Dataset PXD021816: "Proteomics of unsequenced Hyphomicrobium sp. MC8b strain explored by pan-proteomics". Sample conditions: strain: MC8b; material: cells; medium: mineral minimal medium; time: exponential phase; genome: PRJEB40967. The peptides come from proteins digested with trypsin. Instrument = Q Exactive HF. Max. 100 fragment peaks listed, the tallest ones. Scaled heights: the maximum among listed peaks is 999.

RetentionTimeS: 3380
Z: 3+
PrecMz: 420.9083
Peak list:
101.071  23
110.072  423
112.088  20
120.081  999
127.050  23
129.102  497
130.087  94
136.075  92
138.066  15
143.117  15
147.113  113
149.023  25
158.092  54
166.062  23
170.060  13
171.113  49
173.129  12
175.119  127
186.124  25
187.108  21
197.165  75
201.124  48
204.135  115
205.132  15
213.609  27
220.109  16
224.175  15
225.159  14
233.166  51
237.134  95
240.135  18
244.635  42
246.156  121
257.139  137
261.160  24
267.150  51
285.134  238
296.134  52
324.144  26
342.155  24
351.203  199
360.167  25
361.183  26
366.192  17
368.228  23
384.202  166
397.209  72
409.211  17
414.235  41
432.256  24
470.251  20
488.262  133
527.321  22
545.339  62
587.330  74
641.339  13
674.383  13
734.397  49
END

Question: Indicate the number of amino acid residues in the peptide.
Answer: It contains 11 residues.

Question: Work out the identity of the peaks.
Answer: y1+ = 147.113, y2+ = 204.135, y3+ = 351.203, y4+ = 488.262, y4++ = 244.635, y5+ = 587.330, y6+ = 734.397, b4+ = 414.235, b5+ = 527.321, b6+ = 674.383, y1-H2O+ = 129.102, y1-NH3+ = 130.087, y2-H2O+ = 186.124, y2-NH3+ = 187.108, y4-H2O+ = 470.251, b2-H2O+ = 224.175, b2-NH3+ = 225.159, b4-NH3+ = 397.209, internal LG-CO = 143.117, internal LG = 171.113, internal LF-CO = 233.166, internal VH = 237.134, internal HF-CO = 257.139, internal LF = 261.160, internal HF = 285.134, internal HFG = 342.155, internal FVH = 384.202, H immonium = 110.072, F immonium = 120.081

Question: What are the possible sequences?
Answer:
* KLGDLFVHFGK - 0.99

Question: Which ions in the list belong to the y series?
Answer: y1, y2, y3, y4, y5 and y6.

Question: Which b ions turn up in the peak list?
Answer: b4, b5 and b6.

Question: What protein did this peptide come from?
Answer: Alanine--tRNA ligase (alaS, A0A1I7N360, Hyphomicrobium facile), residues 583 to 593 (shared; other genes: 1).